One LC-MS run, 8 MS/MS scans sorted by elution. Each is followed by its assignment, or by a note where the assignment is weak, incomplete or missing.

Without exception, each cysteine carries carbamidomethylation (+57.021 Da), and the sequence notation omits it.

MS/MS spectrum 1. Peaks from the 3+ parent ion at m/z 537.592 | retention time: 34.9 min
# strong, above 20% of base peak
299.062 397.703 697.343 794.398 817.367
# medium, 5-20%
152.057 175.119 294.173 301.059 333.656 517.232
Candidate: KGDVTSNDPCAYRK (0.60); something unlisted (0.40)
What each peak is: 697.34 (y5), 794.40 (y6 +P), 397.70 (y6(2+)), 817.37 (b8)

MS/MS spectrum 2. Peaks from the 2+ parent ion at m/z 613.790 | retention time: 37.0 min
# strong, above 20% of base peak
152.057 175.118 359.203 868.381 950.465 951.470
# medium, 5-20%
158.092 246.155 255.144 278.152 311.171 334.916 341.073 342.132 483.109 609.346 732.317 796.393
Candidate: [Gln->pyro-Glu]-QGAVREEDSPR (0.90)
Elemental formula: C49H79N17O20
Backbone bonds with an ion: 3 of 10
Protein: Replication restart protein PriA (priA, Q5LNS6)
Taxon: Ruegeria pomeroyi
Order not shown by the fragments: Q1-R5, E6-D8, S9-P10
What each peak is: 175.12 (y1 +R), 359.20 (y3 +SP), 732.32 (y6 +EED), 868.38 (b8), 158.09 (y1-NH3), 255.14 (y2-NH3)

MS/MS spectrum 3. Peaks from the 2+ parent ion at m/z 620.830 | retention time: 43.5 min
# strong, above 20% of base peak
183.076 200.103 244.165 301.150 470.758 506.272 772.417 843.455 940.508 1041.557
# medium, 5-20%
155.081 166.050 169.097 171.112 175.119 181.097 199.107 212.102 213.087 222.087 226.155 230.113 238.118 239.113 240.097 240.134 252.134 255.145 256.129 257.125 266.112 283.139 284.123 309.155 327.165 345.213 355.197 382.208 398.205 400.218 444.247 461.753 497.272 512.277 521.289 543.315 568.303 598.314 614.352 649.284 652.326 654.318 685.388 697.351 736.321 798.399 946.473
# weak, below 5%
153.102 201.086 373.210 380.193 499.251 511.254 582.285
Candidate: AQTPASAAVAEPK (0.99)
Elemental formula: C53H89N15O19
Backbone bonds with an ion: 10 of 12
Protein: ExoV domain protein (SPO2019, Q5LRV4)
Taxon: Ruegeria pomeroyi
Order not shown by the fragments: A1-Q2, P12-K13
What each peak is: 244.17 (y2 +PK), 373.21 (y3 +E), 444.25 (y4 +A), 543.32 (y5 +V), 614.35 (y6 +A), 685.39 (y7 +A), 772.42 (y8 +S), 843.46 (y9 +A), 940.51 (y10 +P), 470.76 (y10(2+)), 1041.56 (y11 +T), 521.29 (y11(2+)), 200.10 (b2 +AQ), 301.15 (b3 +T), 398.21 (b4 +P), 226.16 (y2-H2O), 355.20 (y3-H2O), 461.75 (y10-H2O(2+)), 512.28 (y11-H2O(2+)), 183.08 (b2-NH3), 283.14 (b3-H2O), 284.12 (b3-NH3), 380.19 (b4-H2O), 169.10 (int. PA), 171.11 (int. AV), 181.10 (int. TP-H2O), 199.11 (int. TP), 201.09 (int. AE), 212.10 (int. QT-H2O), 230.11 (int. QT), 238.12 (int. PAS-H2O), 256.13 (int. PAS), 309.16 (int. QTP-H2O), 327.17 (int. QTP), 497.27 (int. PASAAV)

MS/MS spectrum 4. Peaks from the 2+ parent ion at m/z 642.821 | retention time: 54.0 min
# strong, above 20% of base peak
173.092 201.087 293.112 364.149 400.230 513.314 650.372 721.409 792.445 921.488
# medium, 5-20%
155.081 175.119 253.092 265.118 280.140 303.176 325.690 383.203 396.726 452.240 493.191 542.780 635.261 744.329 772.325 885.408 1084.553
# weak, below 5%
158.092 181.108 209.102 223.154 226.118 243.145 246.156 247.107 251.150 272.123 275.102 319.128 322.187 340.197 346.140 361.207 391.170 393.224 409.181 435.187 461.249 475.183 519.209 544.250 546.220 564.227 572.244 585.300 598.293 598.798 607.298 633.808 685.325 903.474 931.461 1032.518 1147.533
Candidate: AEYEAAHIPGAR (0.99)
Elemental formula: C56H85N17O18
Backbone bonds with an ion: 11 of 11
Protein: 3-mercaptopyruvate sulfurtransferase (SPO3719, Q5LM45)
Taxon: Ruegeria pomeroyi
Order not shown by the fragments: none
What each peak is: 175.12 (y1 +R), 246.16 (y2 +A), 303.18 (y3 +G), 400.23 (y4 +P), 513.31 (y5 +I), 650.37 (y6 +H), 325.69 (y6(2+)), 721.41 (y7 +A), 361.21 (y7(2+)), 792.45 (y8 +A), 396.73 (y8(2+)), 921.49 (y9 +E), 461.25 (y9(2+)), 1084.55 (y10 +Y), 542.78 (y10(2+)), 607.30 (y11(2+) +E), 201.09 (b2 +AE), 364.15 (b3 +Y), 493.19 (b4 +E), 564.23 (b5 +A), 635.26 (b6 +A), 772.33 (b7 +H), 885.41 (b8 +I), 158.09 (y1-NH3), 383.20 (y4-NH3), 903.47 (y9-H2O), 452.24 (y9-H2O(2+)), 598.29 (y11-H2O(2+)), 346.14 (b3-H2O), 475.18 (b4-H2O), 546.22 (b5-H2O), 173.09 (a2), 744.33 (a7), 633.81 (parent-H2O(2+)), 155.08 (int. PG), 181.11 (int. AH-CO), 209.10 (int. AH), 223.15 (int. HI-CO), 226.12 (int. PGA), 251.15 (int. HI), 265.12 (int. EY-CO), 272.12 (int. EAA), 275.10 (int. EY-H2O), 280.14 (int. AAH), 293.11 (int. EY), 322.19 (int. AHI), 393.22 (int. AAHI), 409.18 (int. EAAH), 435.19 (int. YEAA), 598.80 (y11-H2O(2+) isotope)

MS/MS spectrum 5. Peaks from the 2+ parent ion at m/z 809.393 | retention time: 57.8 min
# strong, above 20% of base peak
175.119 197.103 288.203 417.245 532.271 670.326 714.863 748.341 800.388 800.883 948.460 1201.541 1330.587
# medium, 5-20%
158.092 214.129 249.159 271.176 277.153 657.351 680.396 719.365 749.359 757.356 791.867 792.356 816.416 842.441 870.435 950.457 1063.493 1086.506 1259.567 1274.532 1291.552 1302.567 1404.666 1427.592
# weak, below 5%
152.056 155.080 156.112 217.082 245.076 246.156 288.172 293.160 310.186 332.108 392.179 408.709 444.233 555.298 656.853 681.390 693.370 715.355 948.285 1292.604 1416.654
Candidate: GRLNNDSLSEDEIR (0.99)
Elemental formula: C64H108N22O27
Backbone bonds with an ion: 9 of 13
Protein: Carboxyl-terminal protease family protein (SPO3812, Q5LLV9)
Taxon: Ruegeria pomeroyi
Order not shown by the fragments: G1-R2, L3-N5, S9-E10
What each peak is: 175.12 (y1 +R), 288.20 (y2 +I), 417.25 (y3 +E), 532.27 (y4 +D), 748.34 (y6 +SE), 948.46 (y8 +SL), 1063.49 (y9 +D), 1404.67 (y12 +LNN), 214.13 (b2 +GR), 555.30 (b5 +LNN), 670.33 (b6 +D), 757.36 (b7 +S), 870.44 (b8 +L), 1086.51 (b10 +SE), 1201.54 (b11 +D), 1330.59 (b12 +E), 158.09 (y1-NH3), 271.18 (y2-NH3), 197.10 (b2-NH3), 310.19 (b3-NH3), 842.44 (a8), 800.39 (parent-H2O(2+)), 800.88 (parent-NH3(2+)), 217.08 (int. SE), 245.08 (int. ED), 332.11 (int. SED)

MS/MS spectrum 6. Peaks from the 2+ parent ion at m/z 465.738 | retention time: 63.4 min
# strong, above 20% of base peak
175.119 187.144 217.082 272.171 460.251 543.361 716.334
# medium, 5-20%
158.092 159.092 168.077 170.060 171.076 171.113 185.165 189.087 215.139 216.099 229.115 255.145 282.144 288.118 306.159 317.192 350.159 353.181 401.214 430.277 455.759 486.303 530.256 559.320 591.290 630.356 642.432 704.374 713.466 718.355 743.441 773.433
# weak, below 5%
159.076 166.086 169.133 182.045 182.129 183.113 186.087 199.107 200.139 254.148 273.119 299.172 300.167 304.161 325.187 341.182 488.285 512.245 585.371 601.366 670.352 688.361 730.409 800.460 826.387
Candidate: TIWEEPR (0.99)
Elemental formula: C42H63N11O13
Backbone bonds with an ion: 5 of 6
Protein: Monooxygenase family protein (SPO0105, Q5LWR0)
Taxon: Ruegeria pomeroyi
Order not shown by the fragments: T1-I2
What each peak is: 175.12 (y1 +R), 272.17 (y2 +P), 716.33 (y5 +WEE), 215.14 (b2 +TI), 401.21 (b3 +W), 530.26 (b4 +E), 158.09 (y1-NH3), 255.15 (y2-NH3), 350.16 (y5-NH3(2+)), 512.25 (b4-H2O), 187.14 (a2), 300.17 (int. IW), 159.09 (immonium W)
Apparently also in the isolation window: QGLAVGLDR (2+, m/z 464.76): 186.09 (b2), 299.17 (b3), 460.25 (y4), 559.32 (y5), 630.36 (y6), 743.44 (y7), 800.46 (y8)

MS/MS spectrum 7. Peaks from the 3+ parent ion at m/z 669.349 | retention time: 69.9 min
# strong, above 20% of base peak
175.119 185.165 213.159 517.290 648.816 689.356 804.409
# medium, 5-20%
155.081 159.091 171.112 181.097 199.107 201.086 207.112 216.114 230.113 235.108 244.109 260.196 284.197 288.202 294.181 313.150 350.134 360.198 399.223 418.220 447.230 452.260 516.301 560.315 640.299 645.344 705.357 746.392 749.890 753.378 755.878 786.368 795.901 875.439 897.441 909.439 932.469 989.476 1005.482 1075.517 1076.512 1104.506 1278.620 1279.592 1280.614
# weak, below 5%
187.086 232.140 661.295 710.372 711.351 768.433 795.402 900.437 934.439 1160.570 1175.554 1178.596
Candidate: LVADPTLPGGEVEPDGRQR (0.90)
Elemental formula: C85H140N26O30
Backbone bonds with an ion: 8 of 18
Protein: Replication protein (repA, Q5LKS5)
Taxon: Ruegeria pomeroyi
Order not shown by the fragments: L1-V2, P8-D15, G16-Q18
What each peak is: 175.12 (y1 +R), 516.30 (y4 +GRQ), 648.82 (y12(2+)), 705.36 (y13(2+) +L), 755.88 (y14(2+) +T), 804.41 (y15(2+) +P), 897.44 (y17(2+) +AD), 213.16 (b2 +LV), 284.20 (b3 +A), 399.22 (b4 +D), 710.37 (y6-H2O), 711.35 (y6-NH3), 1278.62 (y12-H2O), 1279.59 (y12-NH3), 640.30 (y12-NH3(2+)), 795.40 (y15-H2O(2+)), 795.90 (y15-NH3(2+)), 185.17 (a2), 155.08 (int. PG), 171.11 (int. VA), 181.10 (int. PT-H2O), 199.11 (int. PT)
Apparently also in the isolation window: YADNWELSQGR (2+, m/z 669.81): 232.14 (y2), 235.11 (b2), 350.13 (b3), 360.20 (y3), 447.23 (y4), 560.32 (y5), 689.36 (y6), 875.44 (y7), 989.48 (y8), 1104.51 (y9)

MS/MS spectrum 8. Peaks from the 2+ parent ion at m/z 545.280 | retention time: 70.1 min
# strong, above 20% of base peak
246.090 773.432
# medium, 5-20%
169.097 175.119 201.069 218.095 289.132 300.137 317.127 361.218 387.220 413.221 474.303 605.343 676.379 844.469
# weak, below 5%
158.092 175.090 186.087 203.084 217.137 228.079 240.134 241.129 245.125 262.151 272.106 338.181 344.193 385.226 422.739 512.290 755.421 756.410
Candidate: GGMAPAMIVSR (0.99)
Elemental formula: C45H80N14O13S2
Backbone bonds with an ion: 8 of 10
Protein: Xanthine-guanine phosphoribosyltransferase (gpt, Q5LRI5)
Taxon: Ruegeria pomeroyi
Order not shown by the fragments: G1-M3
What each peak is: 175.12 (y1 +R), 262.15 (y2 +S), 361.22 (y3 +V), 474.30 (y4 +I), 605.34 (y5 +M), 676.38 (y6 +A), 773.43 (y7 +P), 387.22 (y7(2+)), 844.47 (y8 +A), 422.74 (y8(2+)), 246.09 (b3 +GGM), 317.13 (b4 +A), 158.09 (y1-NH3), 245.13 (y2-NH3), 344.19 (y3-NH3), 755.42 (y7-H2O), 756.41 (y7-NH3), 228.08 (b3-H2O), 218.10 (a3), 289.13 (a4), 169.10 (int. AP), 175.09 (int. MA-CO), 203.08 (int. MA), 240.13 (int. APA), 300.14 (int. MAP), 413.22 (int. PAMI), 512.29 (int. PAMIV)

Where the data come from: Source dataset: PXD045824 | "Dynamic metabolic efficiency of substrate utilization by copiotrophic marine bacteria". Organisms in this study: Alteromonas macleodii and Ruegeria pomeroyi DSS-3. Protein extracts, tryptic digest; trap and C18 Reprosil-Gold nanoLC column, 190 min formic acid/acetonitrile gradient; Orbitrap Fusion, orbitrap MS1 at 240000 resolution, data-dependent ion-trap MS/MS, label-free. Recorded for this sample: strain: DSS-3; material: cells; medium: acetate. The protease here was trypsin. Note that the instrument was Orbitrap Fusion.